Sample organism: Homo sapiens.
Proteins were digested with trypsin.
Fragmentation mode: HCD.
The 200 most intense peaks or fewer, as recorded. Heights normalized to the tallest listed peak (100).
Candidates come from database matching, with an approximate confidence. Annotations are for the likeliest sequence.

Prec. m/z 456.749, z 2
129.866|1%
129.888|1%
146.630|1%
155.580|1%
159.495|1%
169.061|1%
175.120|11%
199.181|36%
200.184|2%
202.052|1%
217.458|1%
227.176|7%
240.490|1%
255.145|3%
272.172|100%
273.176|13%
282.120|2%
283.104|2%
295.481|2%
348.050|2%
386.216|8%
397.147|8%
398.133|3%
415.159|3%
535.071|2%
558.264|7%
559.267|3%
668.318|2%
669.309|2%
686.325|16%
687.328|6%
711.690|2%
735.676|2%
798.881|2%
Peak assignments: 175.120 -> y1 +R | 272.172 -> y2 +P | 386.216 -> y3 +N | 558.264 -> y5 +GN(deam) | 686.325 -> y6 +Q | 227.176 -> b2 +LI | 255.145 -> y2-NH3 | 199.181 -> a2 | 415.159 -> internal QGN(deam)N | 200.184 -> a2 isotope | 273.176 -> y2 isotope | 559.267 -> y5 isotope | 687.328 -> y6 isotope
Likeliest peptide: LIQGN(deam)NPR - medium, 80% or LIQGNN(deam)PR - very low, 20%
The peaks do not settle the modification site.
Taxon: Homo sapiens; Measured neutral mass: 911.483 Da